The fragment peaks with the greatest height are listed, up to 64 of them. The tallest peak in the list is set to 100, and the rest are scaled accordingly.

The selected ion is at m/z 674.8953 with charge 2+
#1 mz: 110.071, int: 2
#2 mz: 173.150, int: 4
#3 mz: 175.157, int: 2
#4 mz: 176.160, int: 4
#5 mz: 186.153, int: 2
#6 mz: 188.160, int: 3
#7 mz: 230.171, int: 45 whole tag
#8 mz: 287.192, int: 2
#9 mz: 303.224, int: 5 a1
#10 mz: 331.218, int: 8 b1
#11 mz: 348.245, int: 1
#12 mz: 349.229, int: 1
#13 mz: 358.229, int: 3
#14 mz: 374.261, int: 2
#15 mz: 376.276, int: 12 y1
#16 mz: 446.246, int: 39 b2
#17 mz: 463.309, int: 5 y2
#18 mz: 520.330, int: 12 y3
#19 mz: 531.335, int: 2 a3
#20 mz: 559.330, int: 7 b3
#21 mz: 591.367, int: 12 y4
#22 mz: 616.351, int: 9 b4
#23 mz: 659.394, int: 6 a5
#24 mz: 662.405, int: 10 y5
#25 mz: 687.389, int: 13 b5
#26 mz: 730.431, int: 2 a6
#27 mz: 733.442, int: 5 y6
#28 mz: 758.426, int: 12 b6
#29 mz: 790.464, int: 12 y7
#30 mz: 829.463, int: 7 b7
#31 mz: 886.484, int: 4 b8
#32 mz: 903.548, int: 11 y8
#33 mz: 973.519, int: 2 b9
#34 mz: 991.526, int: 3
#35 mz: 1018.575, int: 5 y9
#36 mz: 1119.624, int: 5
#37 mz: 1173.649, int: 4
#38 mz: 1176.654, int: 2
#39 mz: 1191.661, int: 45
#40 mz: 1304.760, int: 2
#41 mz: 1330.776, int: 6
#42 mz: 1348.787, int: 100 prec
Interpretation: (tmt)-TDLGAAAGSK(tmt) - almost certain, 99%
Modifications: a TMT 6/10/11-plex tag on the N-terminus and a TMT 6/10/11-plex tag on K10; Molecular formula: C52[13C]8H103N13[15N]2O19; Calculated mass: 1347.7764 Da; Share of listed intensity explained: 79%; Backbone bonds with an ion: 9 of 9; Precursor neutral mass: 1347.776 Da

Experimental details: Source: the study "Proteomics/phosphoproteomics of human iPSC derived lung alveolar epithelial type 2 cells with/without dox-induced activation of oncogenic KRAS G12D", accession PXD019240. The sample analysed here came from Homo sapiens. Experimental condition: strain: iPSC line with NKX2-1 GFP and SFTPC tdTomato reporters; material: iPSC-derived alveolar epithelial type 2 cells; genotype: doxycycline-inducible KRAS G12D in AAVS1; extract: whole proteome; tmt mix: doxycycline vs vehicle. Proteins were cut into peptides with trypsin. The instrument used was Q Exactive HF-X. Processing: isotope clusters collapsed and converted to charge 1; other peaks left as measured.